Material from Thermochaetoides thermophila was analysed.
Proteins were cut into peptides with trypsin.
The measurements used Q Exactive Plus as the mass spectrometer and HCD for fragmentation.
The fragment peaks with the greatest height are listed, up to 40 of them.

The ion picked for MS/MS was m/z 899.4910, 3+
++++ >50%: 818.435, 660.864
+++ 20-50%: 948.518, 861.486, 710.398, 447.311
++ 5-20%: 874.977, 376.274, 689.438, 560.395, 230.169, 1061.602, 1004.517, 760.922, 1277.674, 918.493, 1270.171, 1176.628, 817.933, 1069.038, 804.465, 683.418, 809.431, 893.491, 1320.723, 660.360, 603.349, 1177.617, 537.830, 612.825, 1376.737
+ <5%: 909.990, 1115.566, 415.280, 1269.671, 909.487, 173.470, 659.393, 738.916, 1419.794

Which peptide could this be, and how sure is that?
* [+229.1629]-IK[+229.1629]ESGTMDVTDLSGDELAK[+229.1629] | 99%

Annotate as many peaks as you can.
| m/z | ion |
|---|---|
| 230.169 | intact tag |
| 376.274 | y1 |
| 415.280 | b3^2 |
| 447.311 | y2 |
| 537.830 | b6^2 |
| 560.395 | y3 |
| 603.349 | b7^2 |
| 660.864 | b8^2 |
| 689.438 | y4 |
| 710.398 | b9^2 |
| 760.922 | b10^2 |
| 804.465 | y5 |
| 809.431 | b11-H2O^2 |
| 818.435 | b11^2 |
| 861.486 | y6 |
| 874.977 | b12^2 |
| 893.491 | parent-H2O^3 |
| 909.487 | b13-H2O^2 |
| 909.990 | b13-H2O^2 isotope |
| 918.493 | b13^2 |
| 948.518 | y7 |
| 1004.517 | b15^2 |
| 1061.602 | y8 |
| 1069.038 | b16^2 |
| 1176.628 | y9 |
| 1177.617 | y18^2 |
| 1277.674 | y10 |
| 1320.723 | b8 |
| 1376.737 | y11 |
| 1419.794 | b9 |

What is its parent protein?
Threonine dehydratase (CTHT_0048140, G0SAX5, Chaetomium thermophilum), residues 467 to 485.

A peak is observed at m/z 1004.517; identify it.
The peak at m/z 1004.517 is assigned to b15^2, which represents the first 15 residues (IKESGTMDVTDLSGD), charge 2+.

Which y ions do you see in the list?
y1, y2, y3, y4, y5, y6, y7, y8, y9, y10, y11 and y18.

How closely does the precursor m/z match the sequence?
The calculated value is m/z 899.4926, and the resulting error is -1.7 ppm.